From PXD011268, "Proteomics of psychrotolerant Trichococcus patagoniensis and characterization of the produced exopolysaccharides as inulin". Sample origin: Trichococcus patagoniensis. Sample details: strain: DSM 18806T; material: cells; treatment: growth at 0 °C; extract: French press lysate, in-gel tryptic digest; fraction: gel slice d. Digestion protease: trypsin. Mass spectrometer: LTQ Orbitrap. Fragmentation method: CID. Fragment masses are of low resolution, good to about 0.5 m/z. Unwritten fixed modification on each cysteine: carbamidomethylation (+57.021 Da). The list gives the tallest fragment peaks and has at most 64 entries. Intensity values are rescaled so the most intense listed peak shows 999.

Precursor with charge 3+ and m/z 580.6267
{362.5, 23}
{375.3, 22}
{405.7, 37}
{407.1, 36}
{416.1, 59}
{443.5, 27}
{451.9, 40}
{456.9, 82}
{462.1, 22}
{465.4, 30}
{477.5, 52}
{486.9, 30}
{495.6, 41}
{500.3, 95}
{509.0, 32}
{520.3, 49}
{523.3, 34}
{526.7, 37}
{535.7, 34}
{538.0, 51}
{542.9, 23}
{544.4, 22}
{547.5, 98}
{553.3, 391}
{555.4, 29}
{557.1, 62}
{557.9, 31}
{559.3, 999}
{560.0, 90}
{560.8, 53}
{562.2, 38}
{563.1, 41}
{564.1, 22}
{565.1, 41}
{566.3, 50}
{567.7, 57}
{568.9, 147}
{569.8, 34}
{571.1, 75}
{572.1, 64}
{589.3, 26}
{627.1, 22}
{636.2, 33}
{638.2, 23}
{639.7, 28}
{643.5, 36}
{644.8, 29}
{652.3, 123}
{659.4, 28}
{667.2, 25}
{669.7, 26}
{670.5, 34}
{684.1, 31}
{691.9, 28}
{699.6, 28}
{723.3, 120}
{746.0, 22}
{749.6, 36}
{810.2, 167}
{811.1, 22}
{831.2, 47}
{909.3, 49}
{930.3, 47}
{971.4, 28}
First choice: QLRQASM[Oxidation]VSASDM[Oxidation]KR
How sure: 99%
Mods: oxidation on M7 and oxidation on M13
Chemical formula: C68H122N24O25S2
Calculated monoisotopic mass: 1738.8454 Da
Error: +7.4 ppm
Share of listed intensity explained: 17%
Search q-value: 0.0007
From protein: Large ribosomal subunit protein bL35 (rpmI, A0A2T5IR04)
Species: Trichococcus patagoniensis
Stretches of unproven order: Q1-M7, D12-R15
Interpreted peaks: 810.2 = y7 | 652.3 = y5 | 723.3 = y6 | 500.3 = b9-H2O^2 or y13^3 | 456.9 = b8-H2O^2 | 909.3 = y8 | 930.3 = b8 | 565.1 = y4 | 811.1 = y7+i